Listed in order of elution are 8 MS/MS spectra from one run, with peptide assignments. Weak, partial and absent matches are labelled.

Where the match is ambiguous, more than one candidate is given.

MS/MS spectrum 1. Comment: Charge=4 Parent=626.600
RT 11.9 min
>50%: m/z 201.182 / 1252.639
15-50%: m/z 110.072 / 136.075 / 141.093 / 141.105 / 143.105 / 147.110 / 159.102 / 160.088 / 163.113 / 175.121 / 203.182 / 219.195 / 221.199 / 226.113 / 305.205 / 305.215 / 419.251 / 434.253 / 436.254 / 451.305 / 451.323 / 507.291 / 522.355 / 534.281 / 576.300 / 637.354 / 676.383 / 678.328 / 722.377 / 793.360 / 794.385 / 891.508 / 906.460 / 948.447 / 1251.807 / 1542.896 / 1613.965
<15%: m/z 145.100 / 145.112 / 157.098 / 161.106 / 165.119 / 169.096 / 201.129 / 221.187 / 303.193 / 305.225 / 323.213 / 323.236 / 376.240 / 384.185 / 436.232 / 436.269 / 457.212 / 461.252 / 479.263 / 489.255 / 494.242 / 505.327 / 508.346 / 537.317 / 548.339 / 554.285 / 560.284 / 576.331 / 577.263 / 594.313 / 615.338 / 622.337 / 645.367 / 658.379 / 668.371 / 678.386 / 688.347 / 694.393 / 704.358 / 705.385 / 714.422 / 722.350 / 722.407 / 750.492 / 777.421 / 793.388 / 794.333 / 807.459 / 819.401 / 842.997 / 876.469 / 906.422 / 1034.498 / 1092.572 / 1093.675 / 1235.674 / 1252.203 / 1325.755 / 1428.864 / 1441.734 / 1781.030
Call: [iTRAQ8plex]-MASQPAAN[Deamidated]NARPPTVQIK[iTRAQ8plex]
Probability correct: 0.75
Other contenders: [iTRAQ8plex]-MASQPAANN[Deamidated]ARPPTVQIK[iTRAQ8plex] - 0.15
Too few site-determining ions to place the modification firmly.
Measured neutral mass: 2502.371 Da
Fragment annotation (first sequence):
451.323 y1
714.422 y10++
1542.896 y11
807.459 y12++
842.997 y13++
891.508 y14++
637.354 y15+++
436.254 b1
507.291 b2
594.313 b3
722.377 b4
906.460 b15++
576.300 b3-H2O
704.358 b4-H2O
622.337 precursor-NH3++++

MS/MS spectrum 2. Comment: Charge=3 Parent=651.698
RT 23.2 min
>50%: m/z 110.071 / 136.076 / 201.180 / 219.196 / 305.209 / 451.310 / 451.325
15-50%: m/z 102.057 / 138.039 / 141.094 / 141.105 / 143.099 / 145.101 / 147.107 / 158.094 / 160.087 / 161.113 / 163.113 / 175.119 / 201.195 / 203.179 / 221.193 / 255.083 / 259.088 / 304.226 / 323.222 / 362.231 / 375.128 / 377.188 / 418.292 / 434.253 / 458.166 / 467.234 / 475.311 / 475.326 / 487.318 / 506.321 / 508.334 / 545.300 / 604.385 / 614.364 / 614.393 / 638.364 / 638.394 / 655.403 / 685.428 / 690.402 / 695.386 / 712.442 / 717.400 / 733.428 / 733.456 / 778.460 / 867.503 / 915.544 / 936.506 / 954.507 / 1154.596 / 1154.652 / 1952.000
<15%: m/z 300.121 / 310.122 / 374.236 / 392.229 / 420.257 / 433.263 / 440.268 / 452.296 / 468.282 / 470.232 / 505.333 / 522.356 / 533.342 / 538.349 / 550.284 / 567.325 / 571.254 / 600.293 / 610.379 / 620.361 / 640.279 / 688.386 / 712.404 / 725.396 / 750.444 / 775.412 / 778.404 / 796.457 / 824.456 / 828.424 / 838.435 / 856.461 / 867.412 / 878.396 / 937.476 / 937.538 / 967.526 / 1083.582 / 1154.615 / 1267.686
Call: [iTRAQ8plex]-IGYGTASEALAYK[iTRAQ8plex] picked at isotope +1
Probability correct: 0.99
Matched intensity: 22%; Measured neutral mass: 1952.072 Da (M+1 peak)
Fragment annotation:
451.325 y1
614.393 y2
685.428 y3
418.292 b1
475.311 b2
638.394 b3
796.457 b5
867.503 b6
954.507 b7
1083.582 b8
1154.596 b9
1267.686 b10
620.361 b3-H2O
778.460 b5-H2O
936.506 b7-H2O
610.379 a3
102.057 imm E
136.076 imm Y

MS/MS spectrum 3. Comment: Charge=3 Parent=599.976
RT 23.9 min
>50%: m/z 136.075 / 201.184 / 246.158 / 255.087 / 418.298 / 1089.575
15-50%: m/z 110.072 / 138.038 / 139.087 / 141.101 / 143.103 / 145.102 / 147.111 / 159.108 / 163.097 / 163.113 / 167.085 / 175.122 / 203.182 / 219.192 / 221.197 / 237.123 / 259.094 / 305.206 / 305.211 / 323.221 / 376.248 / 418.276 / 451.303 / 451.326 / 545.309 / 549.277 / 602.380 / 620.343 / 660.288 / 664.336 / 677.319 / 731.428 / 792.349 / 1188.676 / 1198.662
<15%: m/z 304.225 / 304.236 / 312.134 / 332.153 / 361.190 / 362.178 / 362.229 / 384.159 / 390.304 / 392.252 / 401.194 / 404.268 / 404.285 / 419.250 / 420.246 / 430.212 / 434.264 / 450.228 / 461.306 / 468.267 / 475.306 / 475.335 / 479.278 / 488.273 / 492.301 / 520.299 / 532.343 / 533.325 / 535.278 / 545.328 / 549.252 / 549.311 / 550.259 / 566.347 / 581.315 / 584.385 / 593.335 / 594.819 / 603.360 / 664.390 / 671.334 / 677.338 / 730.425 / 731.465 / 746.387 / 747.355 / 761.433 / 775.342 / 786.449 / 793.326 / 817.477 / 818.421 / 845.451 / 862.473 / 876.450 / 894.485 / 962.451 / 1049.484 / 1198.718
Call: [iTRAQ8plex]-IPSFSGLN[Deamidated]QSTDAR
Probability correct: 0.98
Matched intensity: 24%; From protein: Phosphoserine aminotransferase (Ahy_Scaffold1g107191, A0A444WUY4); Position in protein: 192-205; Measured neutral mass: 1796.906 Da
Fragment annotation:
175.122 y1
246.158 y2
361.190 y3
549.252 y5
677.319 y6
792.349 y7
962.451 y9
1049.484 y10
418.298 b1
602.380 b3
660.288 y6-NH3
731.428 b4-H2O
390.304 a1
305.211 whole tag

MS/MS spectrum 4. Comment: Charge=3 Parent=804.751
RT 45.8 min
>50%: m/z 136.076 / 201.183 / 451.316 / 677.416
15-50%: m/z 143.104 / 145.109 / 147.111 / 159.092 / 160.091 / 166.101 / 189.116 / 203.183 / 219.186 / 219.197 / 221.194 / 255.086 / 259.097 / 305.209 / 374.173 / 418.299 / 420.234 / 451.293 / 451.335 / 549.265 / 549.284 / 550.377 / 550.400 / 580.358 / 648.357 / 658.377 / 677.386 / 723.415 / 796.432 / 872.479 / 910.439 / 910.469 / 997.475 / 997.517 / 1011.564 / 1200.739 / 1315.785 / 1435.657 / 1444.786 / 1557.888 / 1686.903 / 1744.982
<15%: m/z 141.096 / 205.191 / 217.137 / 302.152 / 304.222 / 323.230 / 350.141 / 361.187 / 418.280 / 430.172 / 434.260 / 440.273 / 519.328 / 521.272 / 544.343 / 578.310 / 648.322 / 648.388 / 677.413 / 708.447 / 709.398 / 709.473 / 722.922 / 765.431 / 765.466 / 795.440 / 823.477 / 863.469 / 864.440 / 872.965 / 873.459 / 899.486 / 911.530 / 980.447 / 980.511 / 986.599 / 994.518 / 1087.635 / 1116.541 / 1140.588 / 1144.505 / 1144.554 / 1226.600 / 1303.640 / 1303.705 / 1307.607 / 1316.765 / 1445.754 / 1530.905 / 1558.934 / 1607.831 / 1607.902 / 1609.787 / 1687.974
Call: [iTRAQ8plex]-DEVFN[Deamidated]SFYQLWPEK[iTRAQ8plex] picked at isotope +1
Probability correct: 0.90
Matched intensity: 25%; Measured neutral mass: 2411.231 Da (M+1 peak)
Fragment annotation:
451.316 y1
580.358 y2
677.413 y3
420.234 b1
549.284 b2
648.357 b3
910.439 b5
997.475 b6
1144.554 b7
1307.607 b8
1435.657 b9
873.459 y11-H2O++
980.447 b6-NH3
1116.541 a7
136.076 imm Y
159.092 imm W
305.209 whole tag

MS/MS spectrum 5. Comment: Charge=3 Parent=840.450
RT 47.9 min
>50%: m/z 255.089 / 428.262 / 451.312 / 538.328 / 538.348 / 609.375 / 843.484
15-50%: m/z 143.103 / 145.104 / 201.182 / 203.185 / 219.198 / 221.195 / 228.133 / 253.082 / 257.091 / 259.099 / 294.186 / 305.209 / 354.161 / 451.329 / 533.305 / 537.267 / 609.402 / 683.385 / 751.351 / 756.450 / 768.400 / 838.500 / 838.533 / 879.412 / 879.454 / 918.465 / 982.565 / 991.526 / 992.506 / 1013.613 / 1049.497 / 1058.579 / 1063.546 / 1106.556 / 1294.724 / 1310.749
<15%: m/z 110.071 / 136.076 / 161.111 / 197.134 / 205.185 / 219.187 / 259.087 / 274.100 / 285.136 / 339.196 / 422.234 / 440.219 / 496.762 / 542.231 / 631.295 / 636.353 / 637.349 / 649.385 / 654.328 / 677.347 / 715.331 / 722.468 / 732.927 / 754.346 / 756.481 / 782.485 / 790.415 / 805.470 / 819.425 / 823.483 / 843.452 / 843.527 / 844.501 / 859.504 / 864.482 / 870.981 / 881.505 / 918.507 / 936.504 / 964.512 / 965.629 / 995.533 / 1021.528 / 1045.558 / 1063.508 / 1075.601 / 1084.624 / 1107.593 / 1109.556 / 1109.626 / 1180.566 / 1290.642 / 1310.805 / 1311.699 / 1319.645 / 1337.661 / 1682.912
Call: VQPPVQDVDQLASEGLSFASK[iTRAQ8plex]
Probability correct: 0.90
Matched intensity: 21%; From protein: monodehydroascorbate reductase (NADH) (Ahy_A02g005596, A0A445E7N6); Position in protein: 412-432; Measured neutral mass: 2518.328 Da
Fragment annotation:
451.312 y1
538.348 y2
609.375 y3
756.450 y4
843.484 y5
1013.613 y7
228.133 b2
422.234 b4
1106.556 b10
305.209 whole tag

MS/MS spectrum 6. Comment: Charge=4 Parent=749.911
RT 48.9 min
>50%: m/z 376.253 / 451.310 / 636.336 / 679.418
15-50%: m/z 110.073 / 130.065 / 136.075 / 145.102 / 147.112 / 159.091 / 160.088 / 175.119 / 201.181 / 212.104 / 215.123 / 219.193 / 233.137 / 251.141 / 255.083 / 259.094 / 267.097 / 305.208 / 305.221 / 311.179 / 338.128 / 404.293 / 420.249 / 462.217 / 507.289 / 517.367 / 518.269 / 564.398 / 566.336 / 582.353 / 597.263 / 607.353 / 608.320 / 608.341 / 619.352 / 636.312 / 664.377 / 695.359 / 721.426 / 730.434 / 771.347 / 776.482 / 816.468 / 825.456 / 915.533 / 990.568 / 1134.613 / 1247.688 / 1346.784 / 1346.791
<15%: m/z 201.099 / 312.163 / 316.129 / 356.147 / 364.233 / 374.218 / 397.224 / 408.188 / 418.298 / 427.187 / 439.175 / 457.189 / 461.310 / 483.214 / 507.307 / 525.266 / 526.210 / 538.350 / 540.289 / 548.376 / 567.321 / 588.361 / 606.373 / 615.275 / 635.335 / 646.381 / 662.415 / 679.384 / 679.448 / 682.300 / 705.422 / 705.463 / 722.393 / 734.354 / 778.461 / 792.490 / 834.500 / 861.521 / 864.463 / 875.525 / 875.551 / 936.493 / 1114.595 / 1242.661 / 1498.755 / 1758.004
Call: [iTRAQ8plex]-VITESVGEQVVGEFVEPN[Deamidated]VPMK[iTRAQ8plex]
Probability correct: 0.30
Other contenders: [iTRAQ8plex]-VITESVGEQVVGEFVEPNVPMK[iTRAQ8plex] picked at isotope +1 - 0.30
Either deamidation, or the instrument picked a heavier isotope.
Measured neutral mass: 2995.615 Da
Fragment annotation (first sequence):
451.310 y1
582.353 y2
679.418 y3
517.367 b2
834.500 b5
990.568 b7
1247.688 b9
816.468 b5-H2O
915.533 b6-H2O

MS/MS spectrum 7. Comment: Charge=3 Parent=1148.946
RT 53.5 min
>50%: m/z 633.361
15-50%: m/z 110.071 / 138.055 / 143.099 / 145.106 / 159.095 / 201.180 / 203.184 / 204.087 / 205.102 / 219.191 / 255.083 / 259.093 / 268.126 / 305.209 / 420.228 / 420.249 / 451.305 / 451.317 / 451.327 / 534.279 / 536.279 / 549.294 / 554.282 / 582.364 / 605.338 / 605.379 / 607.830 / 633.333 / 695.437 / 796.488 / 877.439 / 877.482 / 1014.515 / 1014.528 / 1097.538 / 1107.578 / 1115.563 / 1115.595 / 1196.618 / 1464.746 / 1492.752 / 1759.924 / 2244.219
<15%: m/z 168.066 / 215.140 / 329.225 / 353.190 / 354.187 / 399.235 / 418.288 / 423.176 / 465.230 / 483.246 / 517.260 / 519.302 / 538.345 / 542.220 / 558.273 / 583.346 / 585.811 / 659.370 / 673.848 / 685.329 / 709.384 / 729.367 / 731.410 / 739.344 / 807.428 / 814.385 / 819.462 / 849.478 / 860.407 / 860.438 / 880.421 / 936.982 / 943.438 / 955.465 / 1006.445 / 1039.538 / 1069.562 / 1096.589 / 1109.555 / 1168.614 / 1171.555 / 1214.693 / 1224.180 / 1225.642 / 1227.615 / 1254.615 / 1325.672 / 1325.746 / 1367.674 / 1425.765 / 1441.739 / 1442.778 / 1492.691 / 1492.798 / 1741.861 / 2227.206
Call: [iTRAQ8plex]-DNVPFHTVMFPSTLLGTGEN[Deamidated]WTLMK[iTRAQ8plex]
Probability correct: 0.55
Other contenders: [iTRAQ8plex]-DNVPFHTVMFPSTLLGTGENWTLMK[iTRAQ8plex] picked at isotope +1 - 0.35
Either deamidation, or the instrument picked a heavier isotope.
Measured neutral mass: 3443.816 Da
Fragment annotation (first sequence):
451.317 y1
582.364 y2
695.437 y3
796.488 y4
549.294 y6++
1441.739 y10
534.279 b2
633.361 b3
877.482 b5
1014.528 b6
1115.563 b7
607.830 b8++
1492.752 b10
633.333 y8-H2O++
1367.674 y9-NH3
1107.578 y17-NH3++
517.260 b2-NH3
860.438 b5-NH3
1196.618 b8-H2O
936.982 b14-H2O++
849.478 a5
110.071 imm H

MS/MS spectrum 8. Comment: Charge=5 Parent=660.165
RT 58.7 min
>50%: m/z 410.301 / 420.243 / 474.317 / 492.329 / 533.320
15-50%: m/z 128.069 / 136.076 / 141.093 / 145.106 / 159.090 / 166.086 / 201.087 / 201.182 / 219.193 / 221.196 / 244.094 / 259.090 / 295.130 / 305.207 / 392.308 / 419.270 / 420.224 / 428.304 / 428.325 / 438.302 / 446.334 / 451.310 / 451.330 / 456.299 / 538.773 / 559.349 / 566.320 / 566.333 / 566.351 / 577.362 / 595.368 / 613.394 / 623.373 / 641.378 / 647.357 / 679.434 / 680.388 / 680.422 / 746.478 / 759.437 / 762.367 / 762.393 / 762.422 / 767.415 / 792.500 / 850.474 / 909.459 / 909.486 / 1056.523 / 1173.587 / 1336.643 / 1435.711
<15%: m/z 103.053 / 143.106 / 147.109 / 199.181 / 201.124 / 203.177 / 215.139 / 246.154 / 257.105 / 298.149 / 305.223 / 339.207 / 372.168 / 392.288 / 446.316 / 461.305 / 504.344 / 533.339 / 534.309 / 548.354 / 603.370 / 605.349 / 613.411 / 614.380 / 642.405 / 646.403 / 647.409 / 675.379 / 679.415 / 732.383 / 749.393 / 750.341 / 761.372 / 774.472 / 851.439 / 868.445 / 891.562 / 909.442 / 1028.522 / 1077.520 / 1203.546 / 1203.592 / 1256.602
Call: [iTRAQ8plex]-N[Deamidated]LFSTYGDLEEAVVILDK[iTRAQ8plex]ATGK[iTRAQ8plex]
Probability correct: 0.60
Measured neutral mass: 3295.789 Da
Fragment annotation:
451.310 y1
680.422 y4
614.380 y6++
420.243 b1
533.320 b2
680.388 b3
767.415 b4
1203.592 b8
246.154 y2-NH3++
548.354 y5-NH3++
850.474 b5-H2O
851.439 b5-NH3
136.076 imm Y

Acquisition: Derived from Arachis hypogaea. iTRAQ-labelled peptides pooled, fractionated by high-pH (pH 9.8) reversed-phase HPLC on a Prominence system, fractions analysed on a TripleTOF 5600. Sample details: run type: fraction series; material: shell; extract: high-pH reversed-phase peptide fraction; itraq channels: mixed treatment conditions. Cleavage enzyme: trypsin. Acquired on TripleTOF 5600.